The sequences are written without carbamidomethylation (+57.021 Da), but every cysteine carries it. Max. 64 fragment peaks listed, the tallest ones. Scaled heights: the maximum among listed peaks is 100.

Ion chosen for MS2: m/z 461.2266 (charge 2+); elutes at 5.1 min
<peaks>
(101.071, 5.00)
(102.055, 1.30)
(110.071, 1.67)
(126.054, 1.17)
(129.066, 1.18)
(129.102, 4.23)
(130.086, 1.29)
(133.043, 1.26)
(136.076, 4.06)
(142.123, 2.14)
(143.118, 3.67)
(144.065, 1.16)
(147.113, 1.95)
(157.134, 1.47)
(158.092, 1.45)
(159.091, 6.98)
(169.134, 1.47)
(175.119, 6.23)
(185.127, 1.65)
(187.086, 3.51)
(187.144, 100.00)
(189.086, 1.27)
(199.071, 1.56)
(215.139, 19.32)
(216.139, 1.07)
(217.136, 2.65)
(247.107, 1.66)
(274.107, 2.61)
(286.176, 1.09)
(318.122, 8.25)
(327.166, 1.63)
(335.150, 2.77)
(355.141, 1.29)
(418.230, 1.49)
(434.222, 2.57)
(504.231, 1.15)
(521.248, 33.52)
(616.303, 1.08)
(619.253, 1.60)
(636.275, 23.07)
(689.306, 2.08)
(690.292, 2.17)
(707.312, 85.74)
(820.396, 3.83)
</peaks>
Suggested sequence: TLADSVCR
ID confidence: confident
Mods: only the fixed ones | Molecular formula: C36H64N12O14S | Precursor mass error: +0.1 ppm | Intensity explained: 84% | Bond coverage: 7 of 7 | Observed mass: 920.439 Da | Order not fixed by the main ion series: none
Marked peaks:
<peaks>
(101.071, 5.00) <n/a>
(102.055, 1.30) <n/a>
(110.071, 1.67) <n/a>
(126.054, 1.17) <n/a>
(129.066, 1.18) <n/a>
(129.102, 4.23) <n/a>
(130.086, 1.29) <n/a>
(133.043, 1.26) <C(cam) immonium>
(136.076, 4.06) <n/a>
(142.123, 2.14) <n/a>
(143.118, 3.67) <n/a>
(144.065, 1.16) <n/a>
(147.113, 1.95) <n/a>
(157.134, 1.47) <internal LA-CO>
(158.092, 1.45) <y(1)-NH3>
(159.091, 6.98) <n/a>
(169.134, 1.47) <n/a>
(175.119, 6.23) <y(1)>
(185.127, 1.65) <internal LA>
(187.086, 3.51) <n/a>
(187.144, 100.00) <a(2)>
(189.086, 1.27) <n/a>
(199.071, 1.56) <n/a>
(215.139, 19.32) <b(2)>
(216.139, 1.07) <n/a>
(217.136, 2.65) <n/a>
(247.107, 1.66) <n/a>
(274.107, 2.61) <n/a>
(286.176, 1.09) <b(3)>
(318.122, 8.25) <y(2)-NH3>
(327.166, 1.63) <n/a>
(335.150, 2.77) <y(2)>
(355.141, 1.29) <n/a>
(418.230, 1.49) <n/a>
(434.222, 2.57) <y(3)>
(504.231, 1.15) <n/a>
(521.248, 33.52) <y(4)>
(616.303, 1.08) <n/a>
(619.253, 1.60) <y(5)-NH3>
(636.275, 23.07) <y(5)>
(689.306, 2.08) <y(6)-H2O>
(690.292, 2.17) <y(6)-NH3>
(707.312, 85.74) <y(6)>
(820.396, 3.83) <y(7)>
</peaks>

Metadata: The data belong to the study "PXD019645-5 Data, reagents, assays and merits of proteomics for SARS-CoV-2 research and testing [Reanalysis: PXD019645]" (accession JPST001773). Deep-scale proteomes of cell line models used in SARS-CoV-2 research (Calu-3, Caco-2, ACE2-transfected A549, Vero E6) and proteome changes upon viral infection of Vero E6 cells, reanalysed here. For digestion, trypsin was used. MS/MS acquired on Orbitrap Fusion Lumos.